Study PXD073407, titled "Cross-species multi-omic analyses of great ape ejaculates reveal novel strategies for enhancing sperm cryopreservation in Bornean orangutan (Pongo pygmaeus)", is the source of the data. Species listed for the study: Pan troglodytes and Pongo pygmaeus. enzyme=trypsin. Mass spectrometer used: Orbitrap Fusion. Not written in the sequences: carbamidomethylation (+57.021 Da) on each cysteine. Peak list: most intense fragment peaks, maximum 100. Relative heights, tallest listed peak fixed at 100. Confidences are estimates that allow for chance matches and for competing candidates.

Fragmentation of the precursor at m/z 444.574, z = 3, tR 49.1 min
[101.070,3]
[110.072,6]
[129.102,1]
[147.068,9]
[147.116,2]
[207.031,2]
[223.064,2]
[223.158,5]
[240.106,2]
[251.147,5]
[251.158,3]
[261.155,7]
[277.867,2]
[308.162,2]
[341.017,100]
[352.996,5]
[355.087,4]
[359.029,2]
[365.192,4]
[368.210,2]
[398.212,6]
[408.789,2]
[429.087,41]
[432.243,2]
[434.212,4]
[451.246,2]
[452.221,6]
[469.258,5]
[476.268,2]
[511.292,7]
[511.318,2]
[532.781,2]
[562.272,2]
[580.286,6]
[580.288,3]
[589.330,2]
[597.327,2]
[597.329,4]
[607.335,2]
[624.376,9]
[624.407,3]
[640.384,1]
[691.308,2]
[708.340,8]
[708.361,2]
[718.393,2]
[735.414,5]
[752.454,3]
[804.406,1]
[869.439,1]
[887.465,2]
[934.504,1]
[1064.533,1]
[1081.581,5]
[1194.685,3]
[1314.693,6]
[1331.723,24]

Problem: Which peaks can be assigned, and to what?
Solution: y_2 (261.16), y_3 (398.21), y_4 (511.29), y_5 (624.38), y_6 (752.45), y_10 (1081.58), b_2 (251.15), b_4 (365.19), b_5 (452.22), b_6 (580.29), b_7 (708.34), b_9 (934.50), y_1-H2O (129.10), y_6-NH3 (735.41), y_6-NH3++ (368.21), y_7-NH3++ (432.24), y_10-NH3 (1064.53), y_10-NH3++ (532.78), y_11-NH3++ (589.33), b_5-H2O (434.21), b_6-H2O (562.27), b_7-NH3 (691.31), b_8-NH3 (804.41), a_2 (223.16), imm. Q (101.07), imm. H (110.07)

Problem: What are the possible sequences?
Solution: HLGGSQQLLHNK, probability 99%

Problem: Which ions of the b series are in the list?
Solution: b2, b4, b5, b6, b7 and b9.